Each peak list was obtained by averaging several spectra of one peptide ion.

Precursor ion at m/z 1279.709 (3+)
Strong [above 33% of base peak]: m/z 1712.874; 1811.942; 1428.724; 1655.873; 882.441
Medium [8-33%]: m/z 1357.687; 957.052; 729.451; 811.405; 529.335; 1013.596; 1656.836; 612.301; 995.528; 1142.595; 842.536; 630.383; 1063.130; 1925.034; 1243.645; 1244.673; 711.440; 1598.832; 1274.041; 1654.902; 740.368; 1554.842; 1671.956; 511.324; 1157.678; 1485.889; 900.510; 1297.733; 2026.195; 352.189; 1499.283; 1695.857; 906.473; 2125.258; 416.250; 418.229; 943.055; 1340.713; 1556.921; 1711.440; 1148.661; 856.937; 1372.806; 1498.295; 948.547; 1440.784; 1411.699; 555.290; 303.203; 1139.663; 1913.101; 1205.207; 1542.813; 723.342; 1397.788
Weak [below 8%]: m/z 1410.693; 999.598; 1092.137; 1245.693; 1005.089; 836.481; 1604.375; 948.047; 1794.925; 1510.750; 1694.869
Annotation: y3 +VGK 303.20, y4 +D 418.23, y5 +H 555.29, y7 +QG 740.37, y8 +A 811.41, y9 +A 882.44, y10 +I 995.53, y11 +F 1142.60, y12 +T 1243.65, y13 +N 1357.69, y14 +A 1428.72, y16 +GI 1598.83, y18 +GG 1712.87, y18 2+ 856.94, y19 +V 1811.94, y19 2+ 906.47, y20 +I 1925.03, y29 2+ 1440.78, y30 2+ +D 1498.30, y31 2+ +L 1554.84, y32 2+ +V 1604.38, y33 2+ +T 1654.90, y34 2+ +L 1711.44, b4 416.25, b5 +L 529.34, b6 +T 630.38, b7 +V 729.45, b8 +L 842.54, b11 +DSL 1157.68, b13 +SK 1372.81, b14 +I 1485.89, b15 +A 1556.92, b16 +D 1671.96, b16 2+ 836.48, b17 2+ +Q 900.51, b18 +L 1913.10, b18 2+ 957.05, b19 +I 2026.20, b19 2+ 1013.60, b20 +V 2125.26, b20 2+ 1063.13, b23 2+ +GGG 1148.66, b24 2+ +I 1205.21, b26 2+ +AN 1297.73, y7-NH3 723.34, y14-NH3 1411.70, y18-H2O 1694.87, y18-NH3 1695.86, y19-NH3 1794.93, b5-H2O 511.32, b7-H2O 711.44, b11-H2O 1139.66, b18-H2O 2+ 948.05, b18-NH3 2+ 948.55, b19-NH3 2+ 1005.09, precursor-NH3 3+ 1274.04
Ranked matches:
#1 VSTKLTVLDSLSKIADQLIVGGGIANTFIAAQGHDVGK	0.99
Molecular formula: C170H286N46O54
Protein: Phosphoglycerate kinase (pgk, P0A799)
Location: 194-231
Residues the ladder does not order: V1-K4, S10-L11, S12-K13, Q32-G33, V36-K38

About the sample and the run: The sample originates from Escherichia coli. Fragmentation type: HCD.